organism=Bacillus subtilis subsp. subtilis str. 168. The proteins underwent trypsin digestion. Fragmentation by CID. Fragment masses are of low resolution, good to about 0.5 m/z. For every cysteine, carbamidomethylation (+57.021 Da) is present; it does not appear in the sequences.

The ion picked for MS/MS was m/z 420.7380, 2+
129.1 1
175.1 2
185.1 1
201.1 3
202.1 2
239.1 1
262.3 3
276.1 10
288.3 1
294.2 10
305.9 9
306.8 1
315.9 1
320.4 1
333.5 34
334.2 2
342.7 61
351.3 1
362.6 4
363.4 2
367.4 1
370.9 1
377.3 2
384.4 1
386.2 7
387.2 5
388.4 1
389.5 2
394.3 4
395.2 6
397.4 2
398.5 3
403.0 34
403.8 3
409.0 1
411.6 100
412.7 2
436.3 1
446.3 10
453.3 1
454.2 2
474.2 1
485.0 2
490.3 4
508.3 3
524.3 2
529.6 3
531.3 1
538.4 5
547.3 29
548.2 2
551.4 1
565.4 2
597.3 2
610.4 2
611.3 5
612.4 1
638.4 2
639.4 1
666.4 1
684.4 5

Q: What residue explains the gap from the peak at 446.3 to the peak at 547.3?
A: A gap of 101.0 fits threonine (T), residue mass 101.0.

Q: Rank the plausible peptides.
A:
  GVHTLGTR (prob. 0.99)

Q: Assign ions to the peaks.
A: y1 (175.1), b3-18 or y2 (276.1), b3 (294.2), y6^2+ (342.7), b4 (395.2), precursor-18^2+ (411.6), y4 (446.3), b5-18 (490.3), b5 (508.3), y5 (547.3), y5 M+1 (548.2), y6 (684.4)

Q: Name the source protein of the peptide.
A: Cysteine desulfurase SufS (sufS, O32164), residues 55 to 62.

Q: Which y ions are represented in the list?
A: y1, y4, y5 and y6.

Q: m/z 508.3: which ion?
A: The peak at m/z 508.3 is assigned to b5, which represents the first 5 residues (GVHTL), charge 1+.

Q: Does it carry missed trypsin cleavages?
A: It has none.